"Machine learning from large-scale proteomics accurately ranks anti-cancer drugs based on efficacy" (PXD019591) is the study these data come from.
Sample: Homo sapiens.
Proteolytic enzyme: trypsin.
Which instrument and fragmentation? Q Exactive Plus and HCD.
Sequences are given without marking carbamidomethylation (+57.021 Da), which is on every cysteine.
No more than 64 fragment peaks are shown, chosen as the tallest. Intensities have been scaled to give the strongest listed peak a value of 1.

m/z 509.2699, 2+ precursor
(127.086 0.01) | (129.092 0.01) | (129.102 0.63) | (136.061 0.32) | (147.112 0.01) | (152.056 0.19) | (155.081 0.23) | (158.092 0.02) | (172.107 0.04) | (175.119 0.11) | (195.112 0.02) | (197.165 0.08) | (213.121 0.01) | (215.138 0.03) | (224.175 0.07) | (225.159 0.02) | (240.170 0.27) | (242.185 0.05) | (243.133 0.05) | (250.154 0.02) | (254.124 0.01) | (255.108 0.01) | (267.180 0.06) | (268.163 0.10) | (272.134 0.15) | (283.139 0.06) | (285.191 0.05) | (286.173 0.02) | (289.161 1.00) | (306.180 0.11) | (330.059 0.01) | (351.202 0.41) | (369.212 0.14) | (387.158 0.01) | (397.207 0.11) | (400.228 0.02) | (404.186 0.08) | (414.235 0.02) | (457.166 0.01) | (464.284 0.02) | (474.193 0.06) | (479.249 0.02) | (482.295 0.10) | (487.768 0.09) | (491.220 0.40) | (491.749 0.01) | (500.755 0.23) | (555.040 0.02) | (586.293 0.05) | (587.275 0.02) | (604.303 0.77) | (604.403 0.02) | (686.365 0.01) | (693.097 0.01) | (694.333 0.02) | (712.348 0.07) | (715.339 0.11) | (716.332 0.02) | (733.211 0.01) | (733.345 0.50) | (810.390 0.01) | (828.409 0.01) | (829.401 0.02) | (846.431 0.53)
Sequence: (+43.01)-KLELSDNR (fairly high, 90%)
Modified residues: carbamylation on the N-terminus
Precursor error: +0.2 ppm
From protein: Acidic leucine-rich nuclear phosphoprotein 32 family member A (ANP32A, P39687)
Protein positions: 68-75
Taxon: Homo sapiens
Fragment ions: {"158.092": "y1-NH3", "172.107": "b1", "175.119": "y1", "215.138": "int LE-CO", "243.133": "int LE", "267.180": "b2-H2O", "268.163": "b2-NH3", "272.134": "y2-NH3", "285.191": "b2", "289.161": "y2", "387.158": "y3-NH3", "397.207": "b3-NH3", "404.186": "y3", "414.235": "b3", "474.193": "y4-NH3", "491.220": "y4", "500.755": "precursor-NH3++", "586.293": "y5-H2O", "587.275": "y5-NH3", "604.303": "y5", "712.348": "b6-NH3", "715.339": "y6-H2O", "733.345": "y6", "829.401": "y7-NH3", "846.431": "y7"}